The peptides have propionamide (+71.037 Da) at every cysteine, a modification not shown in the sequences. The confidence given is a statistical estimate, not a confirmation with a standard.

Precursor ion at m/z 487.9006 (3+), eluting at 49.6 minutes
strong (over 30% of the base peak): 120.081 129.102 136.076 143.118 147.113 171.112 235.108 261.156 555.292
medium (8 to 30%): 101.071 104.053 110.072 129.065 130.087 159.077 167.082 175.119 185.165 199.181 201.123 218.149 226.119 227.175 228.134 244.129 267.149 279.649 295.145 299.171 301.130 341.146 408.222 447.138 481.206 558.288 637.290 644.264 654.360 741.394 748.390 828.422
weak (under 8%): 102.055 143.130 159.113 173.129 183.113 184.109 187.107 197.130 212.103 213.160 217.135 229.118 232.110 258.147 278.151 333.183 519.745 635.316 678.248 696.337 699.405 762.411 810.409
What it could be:
1. AVQMGM(ox)SSVFFNK [about even, 55%]
2. AVQM(ox)GMSSVFFNK [about even, 40%]
The doubt is over which residue is modified.
From protein: 10-formyltetrahydrofolate dehydrogenase (ALDH1L1, E1BMG9)
Organism: Bos taurus
Measured neutral mass: 1460.680 Da
Ion assignments under the best match: 147.113: y_1 +K, 261.156: y_2 +N, 408.222: y_3 +F, 555.292: y_4 +F, 278.151: y_4++, 654.360: y_5 +V, 741.394: y_6 +S, 828.422: y_7 +S, 171.112: b_2 +AV, 299.171: b_3 +Q, 129.102: y_1-H2O, 130.087: y_1-NH3, 244.129: y_2-NH3, 810.409: y_7-H2O, 637.290: y_11-H2O++, 143.118: a_2, 159.113: internal-SV-CO, 187.107: internal-SV, 228.134: internal-VQ, 267.149: internal-FF-CO, 295.145: internal-FF, 101.071: imm(Q), 104.053: imm(M), 120.081: imm(F)

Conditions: Sample from Bos taurus. Recorded for this sample: strain: German Holstein; material: kidney cortex and medulla; medium: total mixed ration, 15% crude protein. Proteins were cut into peptides with trypsin. Tandem mass spectra were obtained on Q Exactive HF.